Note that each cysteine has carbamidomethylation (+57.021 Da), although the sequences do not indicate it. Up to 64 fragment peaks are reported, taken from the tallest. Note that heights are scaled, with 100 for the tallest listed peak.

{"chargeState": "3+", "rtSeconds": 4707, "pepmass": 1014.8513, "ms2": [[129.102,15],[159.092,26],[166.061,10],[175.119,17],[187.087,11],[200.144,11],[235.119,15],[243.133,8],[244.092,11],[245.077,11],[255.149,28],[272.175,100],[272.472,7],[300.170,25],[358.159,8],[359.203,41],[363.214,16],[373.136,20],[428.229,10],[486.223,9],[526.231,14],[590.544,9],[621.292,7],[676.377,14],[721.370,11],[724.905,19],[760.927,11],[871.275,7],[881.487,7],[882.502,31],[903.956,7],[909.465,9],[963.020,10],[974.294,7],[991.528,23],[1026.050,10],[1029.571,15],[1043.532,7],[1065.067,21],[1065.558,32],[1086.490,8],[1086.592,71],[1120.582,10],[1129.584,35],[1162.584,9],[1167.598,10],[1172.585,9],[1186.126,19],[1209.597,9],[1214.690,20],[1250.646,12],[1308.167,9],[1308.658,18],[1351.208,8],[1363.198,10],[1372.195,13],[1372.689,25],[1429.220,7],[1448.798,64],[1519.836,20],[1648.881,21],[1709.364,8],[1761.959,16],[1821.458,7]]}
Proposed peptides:
1) WIQDEIEFGYIEAPHKGFPVVLDSPR [confident, 99%]
Mods: none
Chemical formula: C143H208N34O40
Mass error: +1.1 ppm
Intensity explained: 65%
Bonds covered: 19 of 25
Taxon: Homo sapiens
Residues the ladder does not order: W1-I2, P19-D23, S24-P25
Identified fragments: 159.09 imm(W) | 175.12 y1 | 235.12 internal PH | 243.13 internal EI | 244.09 internal QD | 245.08 internal DE | 300.17 b2 | 358.16 internal DEI | 359.20 y3 | 363.21 internal PHK | 373.14 internal QDE | 428.23 b3 | 486.22 internal IQDE | 526.23 b4-NH3 | 676.38 y12²⁺ | 724.91 y13²⁺ | 881.49 y16²⁺ | 882.50 y8 | 963.02 y17²⁺ | 991.53 y18²⁺ | 1029.57 y9 | 1065.07 y19²⁺ | 1086.59 y10 | 1120.58 y20-H2O²⁺ | 1129.58 y20²⁺ | 1186.13 y21²⁺ | 1214.69 y11 | 1250.65 y22²⁺ | 1308.17 y23²⁺ | 1308.66 y23²⁺ isotope | 1372.20 y24²⁺ | 1372.69 y24²⁺ isotope | 1448.80 y13 | 1519.84 y14 | 1648.88 y15 | 1761.96 y16

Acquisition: Sample source (organism): Homo sapiens. Conditions of this sample: clinical group: histologically normal; time: adult; material: frontal cortex; extract: basic reversed-phase peptide fractionation; method: basic reversed-phase fractionation, LTQ Orbitrap Elite; fraction: 04. Enzymatic digestion was performed using trypsin. Fragmentation used: HCD.